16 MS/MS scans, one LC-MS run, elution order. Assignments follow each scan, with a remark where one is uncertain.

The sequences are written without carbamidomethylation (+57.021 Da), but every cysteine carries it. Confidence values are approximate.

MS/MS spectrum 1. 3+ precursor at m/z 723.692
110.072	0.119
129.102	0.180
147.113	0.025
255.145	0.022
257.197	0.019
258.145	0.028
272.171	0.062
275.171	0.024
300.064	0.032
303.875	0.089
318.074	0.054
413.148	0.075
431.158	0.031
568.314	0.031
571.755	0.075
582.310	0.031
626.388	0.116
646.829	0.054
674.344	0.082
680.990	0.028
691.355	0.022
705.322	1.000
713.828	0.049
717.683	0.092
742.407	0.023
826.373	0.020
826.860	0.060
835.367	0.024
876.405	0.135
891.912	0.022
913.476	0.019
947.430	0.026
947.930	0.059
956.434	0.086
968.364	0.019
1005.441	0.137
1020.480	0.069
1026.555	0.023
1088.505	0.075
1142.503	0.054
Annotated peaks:
y2 +PR: 272.171
y6: 674.344
y8 +SD: 876.405
y9 +E: 1005.441
y10 +H: 1142.503
y10²⁺: 571.755
y13²⁺ +GNL: 713.828
y15²⁺ +QN[Deamidated]: 835.367
y16²⁺ +I: 891.912
y17²⁺ +E: 956.434
y18²⁺ +K: 1020.480
b2 +KK: 257.197
b2²⁺: 129.102
b6: 742.407
b8 +GN: 913.476
b9 +L: 1026.555
b10²⁺ +H: 582.310
b11²⁺ +E: 646.829
y2-NH3: 255.145
y13-NH3²⁺: 705.322
y15-H2O²⁺: 826.373
y15-NH3²⁺: 826.860
y17-H2O²⁺: 947.430
parent-NH3³⁺: 717.683
internal KE: 258.145
imm H: 110.072
y17-H2O²⁺ M+1: 947.930
Peptide matches:
#1 KKEIQN[Deamidated]GNLHESDSESVPR at M+1 [good]

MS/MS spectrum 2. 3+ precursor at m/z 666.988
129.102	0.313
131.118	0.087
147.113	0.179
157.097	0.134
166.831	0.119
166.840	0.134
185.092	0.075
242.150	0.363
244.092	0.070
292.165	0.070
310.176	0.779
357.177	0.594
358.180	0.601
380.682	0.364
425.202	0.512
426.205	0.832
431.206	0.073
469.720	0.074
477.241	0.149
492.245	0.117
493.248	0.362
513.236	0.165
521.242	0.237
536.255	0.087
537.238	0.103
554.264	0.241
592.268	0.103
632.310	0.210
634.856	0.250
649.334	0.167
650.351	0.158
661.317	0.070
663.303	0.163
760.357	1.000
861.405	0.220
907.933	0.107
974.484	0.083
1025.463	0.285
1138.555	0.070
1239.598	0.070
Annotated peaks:
y4: 477.241
y5 +N[Deamidated]: 592.268
y6 +A: 663.303
y7 +P: 760.357
y7²⁺: 380.682
y8 +T: 861.405
y8²⁺: 431.206
y9 +L: 974.484
y17²⁺: 907.933
b2 +SP: 185.092
b10: 1025.463
b10²⁺: 513.236
b11 +L: 1138.555
b12 +T: 1239.598
a2: 157.097
parent-NH3³⁺: 661.317
Peptide matches:
#1 SPPREGSQGELTPAN[Deamidated]SQSR [good]

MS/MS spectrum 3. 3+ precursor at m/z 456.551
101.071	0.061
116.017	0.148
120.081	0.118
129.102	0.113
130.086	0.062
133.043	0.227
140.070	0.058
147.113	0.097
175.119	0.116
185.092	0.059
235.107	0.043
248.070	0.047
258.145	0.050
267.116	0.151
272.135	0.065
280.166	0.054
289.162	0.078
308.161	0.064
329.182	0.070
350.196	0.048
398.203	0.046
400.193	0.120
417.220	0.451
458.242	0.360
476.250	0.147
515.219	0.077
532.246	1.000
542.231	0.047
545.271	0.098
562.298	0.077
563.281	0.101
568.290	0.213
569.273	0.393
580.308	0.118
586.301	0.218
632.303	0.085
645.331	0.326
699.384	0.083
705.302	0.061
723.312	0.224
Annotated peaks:
y1 +R: 175.119
y2 +N: 289.162
y3 +Q: 417.220
y4 +D: 532.246
y5 +I: 645.331
b2 +KE: 258.145
b3 +A: 329.182
b4 +F: 476.250
b5 +S: 563.281
b6 +C: 723.312
y2-NH3: 272.135
y3-NH3: 400.193
y4-NH3: 515.219
b4-H2O: 458.242
b5-H2O: 545.271
b6-H2O: 705.302
internal FS: 235.107
internal SC: 248.070
imm Q: 101.071
imm F: 120.081
imm C(cam): 133.043
Peptide matches:
#1 KEAFSCIDQNR [firm]

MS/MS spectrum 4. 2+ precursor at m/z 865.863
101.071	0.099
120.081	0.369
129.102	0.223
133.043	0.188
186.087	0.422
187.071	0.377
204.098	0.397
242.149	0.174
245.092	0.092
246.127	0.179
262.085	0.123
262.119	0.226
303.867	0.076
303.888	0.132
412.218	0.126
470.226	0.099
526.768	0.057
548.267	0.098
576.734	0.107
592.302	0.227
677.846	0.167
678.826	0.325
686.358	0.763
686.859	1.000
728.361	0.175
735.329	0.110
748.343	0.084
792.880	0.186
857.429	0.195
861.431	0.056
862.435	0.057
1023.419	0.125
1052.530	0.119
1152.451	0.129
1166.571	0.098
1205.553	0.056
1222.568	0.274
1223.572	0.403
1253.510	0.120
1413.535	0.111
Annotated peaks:
y2 +QG: 204.098
b2 +FN: 262.119
b6: 735.329
b8 +CQ: 1023.419
b9 +E: 1152.451
b9²⁺: 576.734
b10 +T: 1253.510
b11 +C: 1413.535
y2-H2O: 186.087
y2-NH3: 187.071
b2-NH3: 245.092
imm Q: 101.071
imm F: 120.081
imm C(cam): 133.043
Peptide matches:
#1 FNSEKECQETCIQG at M+1 [firm]

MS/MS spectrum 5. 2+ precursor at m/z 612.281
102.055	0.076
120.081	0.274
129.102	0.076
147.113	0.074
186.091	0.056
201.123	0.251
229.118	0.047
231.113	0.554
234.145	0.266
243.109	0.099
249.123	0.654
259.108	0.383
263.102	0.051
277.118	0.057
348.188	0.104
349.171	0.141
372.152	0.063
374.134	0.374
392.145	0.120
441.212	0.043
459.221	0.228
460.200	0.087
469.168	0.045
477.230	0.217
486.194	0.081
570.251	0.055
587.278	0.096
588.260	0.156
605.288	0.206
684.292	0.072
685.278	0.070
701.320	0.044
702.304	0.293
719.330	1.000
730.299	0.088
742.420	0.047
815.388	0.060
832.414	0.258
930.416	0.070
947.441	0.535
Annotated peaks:
y1 +K: 147.113
y2 +S: 234.145
y3 +N[Deamidated]: 349.171
y4 +Q: 477.230
y5 +Q: 605.288
y6 +N: 719.330
y7 +I: 832.414
y8 +D: 947.441
b2 +EF: 277.118
b3 +D: 392.145
y1-H2O: 129.102
y4-H2O: 459.221
y4-NH3: 460.200
y5-H2O: 587.278
y5-NH3: 588.260
y6-H2O: 701.320
y6-NH3: 702.304
y7-NH3: 815.388
y8-NH3: 930.416
b2-H2O: 259.108
b3-H2O: 374.134
b6-NH3: 730.299
a1: 102.055
a2: 249.123
internal DI-CO: 201.123
internal DI: 229.118
internal NQ: 243.109
internal FD: 263.102
internal QQN[Deamidated]: 372.152
internal NQQN[Deamidated]: 486.194
imm F: 120.081
Peptide matches:
#1 EFDINQQN[Deamidated]SK [good]
#2 EFDINQQ[Deamidated]NSK [speculative]
The peaks do not settle the modification site.

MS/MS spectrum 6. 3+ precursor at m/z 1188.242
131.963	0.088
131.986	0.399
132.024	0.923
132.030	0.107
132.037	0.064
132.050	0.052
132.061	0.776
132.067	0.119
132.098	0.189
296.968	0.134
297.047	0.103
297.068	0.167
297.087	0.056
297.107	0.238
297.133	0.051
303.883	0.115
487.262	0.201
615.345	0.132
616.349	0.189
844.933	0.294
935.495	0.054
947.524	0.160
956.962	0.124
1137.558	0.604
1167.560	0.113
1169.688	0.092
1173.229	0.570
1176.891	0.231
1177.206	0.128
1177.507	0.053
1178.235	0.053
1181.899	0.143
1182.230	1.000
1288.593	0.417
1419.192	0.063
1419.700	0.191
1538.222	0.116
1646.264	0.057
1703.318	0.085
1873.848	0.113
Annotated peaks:
y4: 487.262
y14²⁺: 844.933
y19²⁺: 1137.558
y30²⁺: 1703.318
b12: 1288.593
b17: 1873.848
b27²⁺: 1538.222
parent-H2O³⁺: 1181.899
parent-NH3³⁺: 1182.230
Peptide matches:
#1 RATTVTGTPCQDWAAQEPHRHSIFTPETNPR at M+1 [tentative]

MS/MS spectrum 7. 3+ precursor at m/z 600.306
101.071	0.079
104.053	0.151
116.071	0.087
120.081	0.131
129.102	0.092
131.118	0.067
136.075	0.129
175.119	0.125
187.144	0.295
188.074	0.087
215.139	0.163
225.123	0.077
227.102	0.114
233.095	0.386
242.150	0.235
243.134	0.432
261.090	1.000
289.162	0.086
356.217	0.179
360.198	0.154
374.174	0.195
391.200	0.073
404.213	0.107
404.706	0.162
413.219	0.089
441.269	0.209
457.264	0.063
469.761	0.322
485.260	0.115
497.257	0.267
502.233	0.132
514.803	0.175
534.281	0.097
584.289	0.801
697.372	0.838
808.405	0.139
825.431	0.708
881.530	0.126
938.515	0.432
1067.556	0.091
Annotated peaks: none made
Peptide matches: no peptide assigned

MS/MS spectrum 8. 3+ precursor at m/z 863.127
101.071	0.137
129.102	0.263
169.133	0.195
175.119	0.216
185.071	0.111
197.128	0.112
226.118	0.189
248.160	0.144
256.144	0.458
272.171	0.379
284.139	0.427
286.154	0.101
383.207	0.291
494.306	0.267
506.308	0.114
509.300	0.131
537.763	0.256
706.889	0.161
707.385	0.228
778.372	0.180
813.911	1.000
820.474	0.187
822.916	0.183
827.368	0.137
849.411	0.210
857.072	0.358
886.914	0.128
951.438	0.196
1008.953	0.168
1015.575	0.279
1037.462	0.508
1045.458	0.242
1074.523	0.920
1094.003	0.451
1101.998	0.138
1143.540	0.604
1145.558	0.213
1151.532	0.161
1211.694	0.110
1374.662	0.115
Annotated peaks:
y2 +TK: 248.160
y7: 778.372
y8 +A: 849.411
y10 +PQ: 1074.523
y10²⁺: 537.763
y11 +A: 1145.558
y13 +TQ: 1374.662
b10: 1015.575
b12 +PV: 1211.694
y1-H2O: 129.102
imm Q: 101.071
Peptide matches:
#1 LKTVTSGSIQPVTQAPQAGQMVDTK at M+2 [good]

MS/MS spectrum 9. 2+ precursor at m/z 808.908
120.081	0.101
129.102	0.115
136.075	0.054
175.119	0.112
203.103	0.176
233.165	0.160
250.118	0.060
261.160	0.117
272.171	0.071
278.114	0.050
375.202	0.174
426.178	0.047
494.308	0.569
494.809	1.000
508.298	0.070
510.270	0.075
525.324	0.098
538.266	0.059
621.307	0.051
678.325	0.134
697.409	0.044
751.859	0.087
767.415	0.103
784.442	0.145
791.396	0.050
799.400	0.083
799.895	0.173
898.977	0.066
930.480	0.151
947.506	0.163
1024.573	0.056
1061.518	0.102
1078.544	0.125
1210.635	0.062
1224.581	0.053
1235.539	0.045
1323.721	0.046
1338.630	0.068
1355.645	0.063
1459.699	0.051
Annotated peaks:
y1 +R: 175.119
y2 +P: 272.171
y4 +PR: 525.324
y6 +TA: 697.409
y7 +S: 784.442
y8 +Y: 947.506
y9 +M: 1078.544
y10²⁺ +Y: 621.307
y11 +N: 1355.645
y11²⁺: 678.325
y12²⁺ +F: 751.859
b2 +LF: 261.160
b3 +N: 375.202
b4 +Y: 538.266
y4-NH3: 508.298
y7-NH3: 767.415
y8-NH3: 930.480
y9-NH3: 1061.518
y10-NH3: 1224.581
y11-NH3: 1338.630
a2: 233.165
a4: 510.270
parent-H2O²⁺: 799.400
parent-NH3²⁺: 799.895
internal NY-CO: 250.118
internal NY: 278.114
imm F: 120.081
imm Y: 136.075
Peptide matches:
#1 LFNYMYSTAPRPR at M+1 [firm]

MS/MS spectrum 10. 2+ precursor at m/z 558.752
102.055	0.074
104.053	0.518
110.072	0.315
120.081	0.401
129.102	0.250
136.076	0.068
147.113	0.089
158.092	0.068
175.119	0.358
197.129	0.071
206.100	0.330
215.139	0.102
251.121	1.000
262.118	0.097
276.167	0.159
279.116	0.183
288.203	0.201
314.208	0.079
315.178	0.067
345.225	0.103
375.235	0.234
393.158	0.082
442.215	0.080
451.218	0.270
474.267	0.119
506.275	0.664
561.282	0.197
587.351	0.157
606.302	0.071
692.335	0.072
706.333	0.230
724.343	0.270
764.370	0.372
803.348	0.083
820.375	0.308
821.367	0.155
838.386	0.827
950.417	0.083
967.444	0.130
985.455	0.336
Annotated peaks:
y1 +R: 175.119
y2 +T: 276.167
y3 +V: 375.235
y4 +M: 506.275
y5 +W[Dioxidation]: 724.343
y6 +N: 838.386
y7 +F: 985.455
b2 +MF: 279.116
b3 +N: 393.158
y1-NH3: 158.092
y5-H2O: 706.333
y6-H2O: 820.375
y6-NH3: 821.367
y7-H2O: 967.444
a2: 251.121
internal FN: 262.118
imm M: 104.053
imm F: 120.081
Peptide matches:
#1 MFNW[Dioxidation]MVTR [good]

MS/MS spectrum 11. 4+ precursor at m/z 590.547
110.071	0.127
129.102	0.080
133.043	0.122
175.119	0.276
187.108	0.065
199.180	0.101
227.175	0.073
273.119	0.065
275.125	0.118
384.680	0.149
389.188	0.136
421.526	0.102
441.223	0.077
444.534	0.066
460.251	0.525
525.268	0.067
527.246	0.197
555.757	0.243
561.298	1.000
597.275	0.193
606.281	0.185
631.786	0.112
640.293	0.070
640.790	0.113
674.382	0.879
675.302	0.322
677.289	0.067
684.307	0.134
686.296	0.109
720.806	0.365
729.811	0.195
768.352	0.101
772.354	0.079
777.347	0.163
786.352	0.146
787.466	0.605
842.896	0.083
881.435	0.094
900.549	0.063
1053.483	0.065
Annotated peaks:
y1 +R: 175.119
y4 +GLD: 460.251
y5 +T: 561.298
y6 +I: 674.382
y7 +L: 787.466
y8 +L: 900.549
b2 +HH: 275.125
b4 +HI: 525.268
b5 +D: 640.293
b6 +Q: 768.352
b6²⁺: 384.680
b7 +L: 881.435
b7²⁺: 441.223
b9 +GD: 1053.483
b9²⁺: 527.246
b10²⁺ +G: 555.757
b11²⁺ +T: 606.281
b12²⁺ +C: 686.296
b13²⁺ +S: 729.811
b14²⁺ +L: 786.352
b15²⁺ +L: 842.896
y2-NH3: 273.119
b11-H2O²⁺: 597.275
b12-H2O²⁺: 677.289
b13-H2O²⁺: 720.806
b14-H2O²⁺: 777.347
internal LL-CO: 199.180
internal LL: 227.175
imm H: 110.071
imm C(cam): 133.043
Peptide matches:
#1 HHHIDQLGDGTCSLLITGLDR at M+1 [firm]

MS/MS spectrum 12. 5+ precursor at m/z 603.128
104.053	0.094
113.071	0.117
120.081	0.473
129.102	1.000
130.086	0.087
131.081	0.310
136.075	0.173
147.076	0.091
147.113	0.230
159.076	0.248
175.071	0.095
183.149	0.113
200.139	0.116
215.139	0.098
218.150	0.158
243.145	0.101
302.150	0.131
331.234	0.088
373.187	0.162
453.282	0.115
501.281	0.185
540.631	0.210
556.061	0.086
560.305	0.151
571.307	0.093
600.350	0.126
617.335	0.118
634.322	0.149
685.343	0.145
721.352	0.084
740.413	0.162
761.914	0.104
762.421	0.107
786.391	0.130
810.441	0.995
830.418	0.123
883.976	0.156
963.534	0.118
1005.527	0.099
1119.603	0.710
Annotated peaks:
y1 +K: 147.113
y2 +A: 218.150
y3 +L: 331.234
y10: 1119.603
y10²⁺: 560.305
y14²⁺: 761.914
y15²⁺ +P: 810.441
y15³⁺: 540.631
y16²⁺ +F: 883.976
y20³⁺: 740.413
b2 +AS: 159.076
y1-H2O: 129.102
y1-NH3: 130.086
y2-H2O: 200.139
y9-NH3: 1005.527
a2: 131.081
internal SS-CO: 147.076
internal SS: 175.071
internal NK: 243.145
internal FPG: 302.150
internal PGFA: 373.187
internal PLNK: 453.282
internal PGFAK: 501.281
internal PLNKF: 600.350
imm M: 104.053
imm F: 120.081
imm Y: 136.075
y14²⁺ M+1: 762.421
Peptide matches:
#1 ASSSSMKIPLNKFPGFAKPGTEQYLLAK at M+1 [good]

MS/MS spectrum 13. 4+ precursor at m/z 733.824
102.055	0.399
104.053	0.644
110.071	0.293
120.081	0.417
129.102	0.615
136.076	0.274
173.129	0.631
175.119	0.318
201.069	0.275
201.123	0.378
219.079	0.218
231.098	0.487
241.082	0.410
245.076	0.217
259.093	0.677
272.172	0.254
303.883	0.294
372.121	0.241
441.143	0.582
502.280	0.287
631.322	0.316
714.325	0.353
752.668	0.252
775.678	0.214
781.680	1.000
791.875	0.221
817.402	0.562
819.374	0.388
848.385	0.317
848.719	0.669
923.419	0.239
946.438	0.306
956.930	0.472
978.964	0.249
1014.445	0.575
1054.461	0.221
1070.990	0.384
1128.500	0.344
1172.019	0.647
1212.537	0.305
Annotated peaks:
y1 +R: 175.119
y2 +P: 272.172
y4 +MV: 502.280
y5 +E: 631.322
y6 +W: 817.402
y7 +E: 946.438
y9 +HE: 1212.537
y12²⁺ +RVD: 791.875
y15²⁺ +SQD: 956.930
y16²⁺ +N[Deamidated]: 1014.445
y17²⁺ +L: 1070.990
y17³⁺: 714.325
y18²⁺ +D: 1128.500
y18³⁺: 752.668
y19²⁺ +S: 1172.019
y19³⁺: 781.680
y20³⁺ +L: 819.374
y21³⁺ +S: 848.385
b2 +EE: 259.093
b2-H2O: 241.082
b3-H2O: 372.121
a1: 102.055
a2: 231.098
internal SL-CO: 173.129
internal MS-H2O: 201.069
internal SL: 201.123
internal MS: 219.079
imm M: 104.053
imm H: 110.071
y21³⁺ M+1: 848.719
Peptide matches:
#1 EEMSLSDLN[Deamidated]SQDRVDHEEWEMVPR [firm]

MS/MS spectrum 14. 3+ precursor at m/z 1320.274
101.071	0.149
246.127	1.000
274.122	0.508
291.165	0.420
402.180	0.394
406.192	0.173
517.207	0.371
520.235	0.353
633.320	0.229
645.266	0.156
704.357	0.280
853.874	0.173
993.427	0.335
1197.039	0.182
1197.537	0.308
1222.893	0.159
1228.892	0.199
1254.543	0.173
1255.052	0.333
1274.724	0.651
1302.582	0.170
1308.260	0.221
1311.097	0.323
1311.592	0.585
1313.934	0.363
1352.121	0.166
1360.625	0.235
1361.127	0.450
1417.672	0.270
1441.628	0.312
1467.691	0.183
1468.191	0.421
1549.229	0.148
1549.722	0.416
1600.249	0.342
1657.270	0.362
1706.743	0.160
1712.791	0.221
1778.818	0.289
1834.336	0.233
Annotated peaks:
y3 +SGK: 291.165
y4 +D: 406.192
y5 +N: 520.235
y6 +L: 633.320
y7 +A: 704.357
y9 +CE: 993.427
y13: 1441.628
y15 +HQ: 1706.743
y15²⁺: 853.874
y21²⁺: 1197.039
y22²⁺ +D: 1254.543
y23²⁺ +I: 1311.097
y24²⁺ +V: 1360.625
y26²⁺ +TL: 1467.691
y27²⁺ +Y: 1549.229
b2 +CL: 274.122
b3 +Q: 402.180
b4 +D: 517.207
b5 +Q: 645.266
y23-NH3²⁺: 1302.582
y24-NH3²⁺: 1352.121
a2: 246.127
parent-NH3³⁺: 1313.934
imm Q: 101.071
y21²⁺ M+1: 1197.537
y22²⁺ M+1: 1255.052
y23²⁺ M+1: 1311.592
y24²⁺ M+1: 1361.127
y26²⁺ M+1: 1468.191
y27²⁺ M+1: 1549.722
Peptide matches:
#1 CLQDQNTYTLVIDKVNTEDHQGEYVCEALNDSGK at M+2 [tentative]
#2 CLQDQNTYTLVIDKVN[Deamidated]TEDHQGEYVCEALNDSGK at M+1 [tentative]
#3 CLQDQN[Deamidated]TYTLVIDKVNTEDHQGEYVCEALNDSGK at M+1 [speculative]
A deamidated peptide is hard to tell from a heavier isotope of the unmodified one.

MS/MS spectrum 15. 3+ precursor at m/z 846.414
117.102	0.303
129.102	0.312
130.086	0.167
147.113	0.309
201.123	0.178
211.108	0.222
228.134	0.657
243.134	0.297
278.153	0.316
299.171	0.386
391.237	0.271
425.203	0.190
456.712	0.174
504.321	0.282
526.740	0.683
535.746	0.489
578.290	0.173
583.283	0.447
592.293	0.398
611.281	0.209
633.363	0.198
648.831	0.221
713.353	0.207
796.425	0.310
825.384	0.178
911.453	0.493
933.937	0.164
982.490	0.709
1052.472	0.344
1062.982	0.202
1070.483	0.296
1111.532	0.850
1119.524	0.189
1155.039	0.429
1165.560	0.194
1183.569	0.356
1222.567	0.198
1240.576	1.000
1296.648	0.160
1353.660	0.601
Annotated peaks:
y1 +K: 147.113
y2 +M: 278.153
y3 +L: 391.237
y4 +L: 504.321
y5 +E: 633.363
y6 +Y: 796.425
y7 +D: 911.453
y8 +A: 982.490
y9 +E: 1111.532
y10 +E: 1240.576
y11 +L: 1353.660
b8: 825.384
b9²⁺ +S: 456.712
b11 +AS: 1070.483
b11²⁺: 535.746
b12 +L: 1183.569
b12²⁺: 592.293
b13 +L: 1296.648
b13²⁺: 648.831
b14²⁺ +E: 713.353
y1-H2O: 129.102
y1-NH3: 130.086
y10-H2O: 1222.567
b11-H2O: 1052.472
b11-H2O²⁺: 526.740
b12-H2O: 1165.560
b12-H2O²⁺: 583.283
internal SL: 201.123
internal LE: 243.134
Peptide matches:
#1 NKHGETSASASLLEEADYELLMK at M+1 [firm]

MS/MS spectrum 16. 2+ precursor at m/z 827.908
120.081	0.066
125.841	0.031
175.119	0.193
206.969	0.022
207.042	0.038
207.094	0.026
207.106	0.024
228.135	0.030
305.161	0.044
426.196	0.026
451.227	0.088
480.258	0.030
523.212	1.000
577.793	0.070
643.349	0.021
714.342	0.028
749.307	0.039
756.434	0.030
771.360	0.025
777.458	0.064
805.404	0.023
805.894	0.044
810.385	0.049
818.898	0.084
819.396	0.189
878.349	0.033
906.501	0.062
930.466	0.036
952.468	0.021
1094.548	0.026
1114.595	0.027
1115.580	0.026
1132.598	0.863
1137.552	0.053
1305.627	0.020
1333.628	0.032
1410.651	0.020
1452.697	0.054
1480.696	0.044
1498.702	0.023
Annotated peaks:
y1 +R: 175.119
y4 +SAF: 480.258
y7 +AIL: 777.458
y8 +E: 906.501
y10 +PE: 1132.598
y13²⁺ +GTD[Cation:Na]: 714.342
y14²⁺ +N: 771.360
b2 +LN: 228.135
b5 +GTD[Cation:Na]: 523.212
b7 +PE: 749.307
b8 +E: 878.349
b13: 1333.628
b14 +F: 1480.696
y2-NH3: 305.161
y10-H2O: 1114.595
y10-NH3: 1115.580
y13-NH3: 1410.651
a13: 1305.627
a14: 1452.697
parent-H2O²⁺: 818.898
parent-NH3²⁺: 819.396
imm F: 120.081
Peptide matches:
#1 LNGTDPEEAILSAFR and a sodium ion in place of a proton (+21.982 Da), position not fixed by the fragments [good]

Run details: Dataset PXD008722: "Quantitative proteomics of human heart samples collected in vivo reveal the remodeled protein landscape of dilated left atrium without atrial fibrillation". Taxonomy: Homo sapiens. Experimental condition: material: right atrium biopsy; clinical group: mitral valve regurgitation; fraction: 7. Protease for the digest: trypsin. Fragmentation by HCD; spectra measured on Q Exactive.